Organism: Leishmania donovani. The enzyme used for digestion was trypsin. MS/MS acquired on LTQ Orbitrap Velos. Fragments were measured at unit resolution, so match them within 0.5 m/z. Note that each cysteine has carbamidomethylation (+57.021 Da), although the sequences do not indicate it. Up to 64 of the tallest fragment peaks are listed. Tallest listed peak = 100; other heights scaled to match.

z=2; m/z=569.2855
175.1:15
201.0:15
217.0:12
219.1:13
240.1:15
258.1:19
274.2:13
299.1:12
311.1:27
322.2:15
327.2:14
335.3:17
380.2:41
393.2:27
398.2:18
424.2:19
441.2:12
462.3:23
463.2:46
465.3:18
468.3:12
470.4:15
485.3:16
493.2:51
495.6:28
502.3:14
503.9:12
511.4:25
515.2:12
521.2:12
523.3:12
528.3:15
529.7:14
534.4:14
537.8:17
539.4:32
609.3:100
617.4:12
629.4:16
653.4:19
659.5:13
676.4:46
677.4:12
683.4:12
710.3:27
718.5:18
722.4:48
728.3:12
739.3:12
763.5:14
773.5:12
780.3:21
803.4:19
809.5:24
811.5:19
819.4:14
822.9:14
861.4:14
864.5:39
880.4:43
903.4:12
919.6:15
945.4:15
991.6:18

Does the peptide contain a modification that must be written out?
Modifications to report: none.

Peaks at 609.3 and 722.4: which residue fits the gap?
Subtraction gives 113.1, which matches the residue mass of leucine or isoleucine (L/I) (113.1).

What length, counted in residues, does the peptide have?
It contains 10 residues.

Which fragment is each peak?
ion	m/z
y1 +R	175.1
y2 +F	322.2
y3 +A	393.2
y5 +DT	609.3
y6 +I	722.4
y7 +S	809.5
y8 +A	880.4
b2 +EQ	258.1
b2-H2O	240.1
b3-H2O	311.1
b4-H2O	398.2
b7-NH3	728.3
b9-H2O	945.4

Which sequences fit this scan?
EQASIDTAFR - confident, 99%

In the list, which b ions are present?
b2.

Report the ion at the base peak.
You are looking at y5 at m/z 609.3, which corresponds to the last 5 residues (DTAFR), charge 1+.

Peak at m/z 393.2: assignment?
The signal at m/z 393.2 is annotated y3: the last 3 residues (AFR), charge 1+.